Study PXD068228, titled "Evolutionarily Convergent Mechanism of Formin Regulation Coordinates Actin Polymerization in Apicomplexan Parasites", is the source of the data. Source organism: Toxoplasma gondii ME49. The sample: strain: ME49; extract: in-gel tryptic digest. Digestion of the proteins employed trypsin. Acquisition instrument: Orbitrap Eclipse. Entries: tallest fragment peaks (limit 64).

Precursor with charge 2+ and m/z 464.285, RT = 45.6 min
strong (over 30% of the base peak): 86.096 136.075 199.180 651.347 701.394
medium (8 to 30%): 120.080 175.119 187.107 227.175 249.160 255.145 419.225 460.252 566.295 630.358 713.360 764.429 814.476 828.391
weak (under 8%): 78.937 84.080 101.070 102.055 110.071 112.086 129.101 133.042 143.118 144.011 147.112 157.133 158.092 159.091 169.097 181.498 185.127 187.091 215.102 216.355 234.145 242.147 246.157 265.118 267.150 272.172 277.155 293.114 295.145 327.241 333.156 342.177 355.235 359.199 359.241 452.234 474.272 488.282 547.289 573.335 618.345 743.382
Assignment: LLAGLTSPR [99%]
PTMs: none
Calculated mass: 926.5549 Da
Backbone bonds with an ion: 7 of 8
Source protein: Uncharacterized protein (TGME49_287180, S8F8A7)
Location: 213-221
Precursor neutral mass: 926.555 Da
Residues the ladder does not order: T6-S7
Peaks accounted for:
86.096 → imm. L/I
112.086 → imm. R-NH3
157.133 → int(LA-CO)
158.092 → y1-NH3
175.119 → y1
185.127 → int(LA)
199.180 → a2
227.175 → b2
255.145 → y2-NH3
272.172 → y2
327.241 → a4
342.177 → y3-NH3
355.235 → b4
460.252 → y4
573.335 → y5
630.358 → y6
701.394 → y7
814.476 → y8